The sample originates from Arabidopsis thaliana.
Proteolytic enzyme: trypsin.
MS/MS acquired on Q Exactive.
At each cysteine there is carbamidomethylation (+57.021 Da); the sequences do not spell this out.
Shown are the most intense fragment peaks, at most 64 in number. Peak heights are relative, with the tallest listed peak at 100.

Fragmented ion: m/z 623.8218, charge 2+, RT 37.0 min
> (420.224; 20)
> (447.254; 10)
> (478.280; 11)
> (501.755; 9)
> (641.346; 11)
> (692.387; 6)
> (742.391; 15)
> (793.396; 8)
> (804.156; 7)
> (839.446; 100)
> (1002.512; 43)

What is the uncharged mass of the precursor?
1245.629 Da. Working: subtract the proton mass 1.00728 from the m/z, then multiply by 2.

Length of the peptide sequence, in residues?
It contains 10 residues.

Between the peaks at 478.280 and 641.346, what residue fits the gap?
It works out to 163.066, which fits tyrosine (Y) (residue mass 163.063).

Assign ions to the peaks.
420.224 y7++ | 478.280 y4 | 501.755 y8++ | 641.346 y5 | 742.391 y6 | 839.446 y7 | 1002.512 y8

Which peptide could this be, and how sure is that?
LMYPTYFVGR
P(correct): 99%
Other possibilities: n/a

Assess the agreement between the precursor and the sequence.
theoretical_mz=623.8181; error=+6.0 ppm.

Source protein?
Ribokinase (RBSK, A1A6H3), residues 118 to 127; number of other genes with the same peptide: 3.

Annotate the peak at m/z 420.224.
m/z 420.224 is due to y7++, that is, the last 7 residues (PTYFVGR), charge 2+.

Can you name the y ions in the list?
y4, y5, y6, y7 and y8.